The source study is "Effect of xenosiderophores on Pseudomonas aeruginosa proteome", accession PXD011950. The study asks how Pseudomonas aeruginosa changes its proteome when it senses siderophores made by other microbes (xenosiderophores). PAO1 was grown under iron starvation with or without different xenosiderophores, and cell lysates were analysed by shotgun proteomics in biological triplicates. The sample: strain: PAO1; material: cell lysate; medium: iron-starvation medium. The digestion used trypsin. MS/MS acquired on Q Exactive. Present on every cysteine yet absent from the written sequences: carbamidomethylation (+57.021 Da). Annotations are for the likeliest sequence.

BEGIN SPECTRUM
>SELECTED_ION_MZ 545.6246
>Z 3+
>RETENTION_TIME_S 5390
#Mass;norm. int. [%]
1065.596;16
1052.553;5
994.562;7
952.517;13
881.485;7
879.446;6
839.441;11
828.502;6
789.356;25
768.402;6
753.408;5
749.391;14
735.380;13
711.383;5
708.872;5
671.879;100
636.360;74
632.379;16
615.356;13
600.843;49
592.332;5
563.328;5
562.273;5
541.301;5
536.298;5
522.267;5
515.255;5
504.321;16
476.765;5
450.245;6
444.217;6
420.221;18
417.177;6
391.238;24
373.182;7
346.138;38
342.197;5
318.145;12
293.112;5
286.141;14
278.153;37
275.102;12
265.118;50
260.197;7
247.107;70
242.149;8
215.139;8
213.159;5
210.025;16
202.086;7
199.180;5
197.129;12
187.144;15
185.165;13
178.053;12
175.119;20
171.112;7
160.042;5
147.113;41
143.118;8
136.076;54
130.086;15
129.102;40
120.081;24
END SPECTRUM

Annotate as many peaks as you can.
- y1 +K, 147.113
- y2 +M, 278.153
- y3 +L, 391.238
- y4 +I, 504.321
- y5 +Q, 632.379
- y7 +PV, 828.502
- y10(2+) +SRE, 600.843
- y11(2+) +A, 636.360
- y12(2+) +A, 671.879
- y13(2+) +Y, 753.408
- b2 +EY, 293.112
- y1-H2O, 129.102
- y1-NH3, 130.086
- y5-NH3, 615.356
- y10-NH3(2+), 592.332
- b2-H2O, 275.102
- b3-H2O, 346.138
- b4-H2O, 417.177
- b7-H2O, 789.356
- a2, 265.118
- int(PV), 197.129
- int(QI), 242.149
- int(SRE), 373.182
- int(ASRE), 444.217
- imm Y, 136.076

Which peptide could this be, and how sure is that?
EYAASREPVQILMK, 0.99

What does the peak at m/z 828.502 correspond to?
The ion observed at m/z 828.502 is y7. It represents the last 7 residues (PVQILMK), charge 1+.

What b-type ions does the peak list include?
b2.

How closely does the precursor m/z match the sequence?
+1.3 ppm, based on a calculated m/z of 545.6239.

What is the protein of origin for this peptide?
Phosphoribosylformylglycinamidine synthase (purL, Q9HXN2), residues 277 to 290.